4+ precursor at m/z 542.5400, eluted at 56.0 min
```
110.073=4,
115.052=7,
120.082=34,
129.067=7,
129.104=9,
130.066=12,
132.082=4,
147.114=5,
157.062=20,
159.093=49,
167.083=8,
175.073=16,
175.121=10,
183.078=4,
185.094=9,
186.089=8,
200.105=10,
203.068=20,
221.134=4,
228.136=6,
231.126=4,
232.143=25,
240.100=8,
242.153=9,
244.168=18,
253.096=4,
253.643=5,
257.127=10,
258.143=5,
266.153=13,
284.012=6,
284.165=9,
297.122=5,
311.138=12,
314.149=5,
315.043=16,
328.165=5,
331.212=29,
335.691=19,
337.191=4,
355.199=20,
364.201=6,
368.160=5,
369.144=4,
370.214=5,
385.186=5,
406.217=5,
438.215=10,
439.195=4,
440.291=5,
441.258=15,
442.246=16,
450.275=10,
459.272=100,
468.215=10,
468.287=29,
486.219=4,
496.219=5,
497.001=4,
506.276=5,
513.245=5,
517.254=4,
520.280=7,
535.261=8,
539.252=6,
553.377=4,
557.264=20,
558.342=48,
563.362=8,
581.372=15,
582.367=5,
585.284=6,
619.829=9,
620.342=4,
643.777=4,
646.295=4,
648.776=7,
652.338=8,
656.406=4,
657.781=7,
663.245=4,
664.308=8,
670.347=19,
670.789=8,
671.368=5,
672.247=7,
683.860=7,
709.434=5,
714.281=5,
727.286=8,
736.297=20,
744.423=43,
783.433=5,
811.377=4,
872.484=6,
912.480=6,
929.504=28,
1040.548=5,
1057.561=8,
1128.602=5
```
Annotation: {"y1 +R": 175.12, "y2 +G": 232.14, "y3 +V": 331.21, "y4 +Q": 459.27, "y5 +V": 558.34, "y6 +W": 744.42, "y7 +Q": 872.48, "y8 +G": 929.50, "y9 +Q": 1057.56, "y10 +A": 1128.60, "b2 +SD": 203.07, "b6": 557.26, "b7 +L": 670.35, "b8 +L": 783.43, "y4-H2O": 441.26, "y4-NH3": 442.25, "y6-NH3^2": 364.20, "y8-NH3": 912.48, "b4-H2O": 369.14, "b5-H2O": 468.22, "b6-H2O": 539.25, "b7-H2O": 652.34, "a2": 175.07, "int. PS-H2O": 167.08, "int. PS": 185.09, "int. QG": 186.09, "int. QA": 200.11, "int. VQ": 228.14, "int. LQ": 242.15, "int. QQ": 257.13, "int. PSV-H2O": 266.15, "int. PSV": 284.17, "int. QGQ": 314.15, "int. QQA": 328.17, "int. PSVA": 355.20, "int. LQQ": 370.21, "int. QAQG": 385.19, "int. PSVAL": 468.29, "int. PSVALL": 581.37, "imm(W)": 159.09}
Ranked matches: {"SDPSVALLQQAQGQWVQVGR": 0.99}
PTMs: none
Theoretical neutral mass: 2166.1182 Da
Mass error: +5.9 ppm
Share of listed intensity explained: 60%
Protein: Copine-7 (CPNE7, Q9UBL6)
Residues: 42-61
Protein's organism: Homo sapiens
Stretches of unproven order: S1-D2, P3-A6

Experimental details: Sampled organism(s): Homo sapiens. Protein digestion was performed with trypsin. Fragmented by HCD.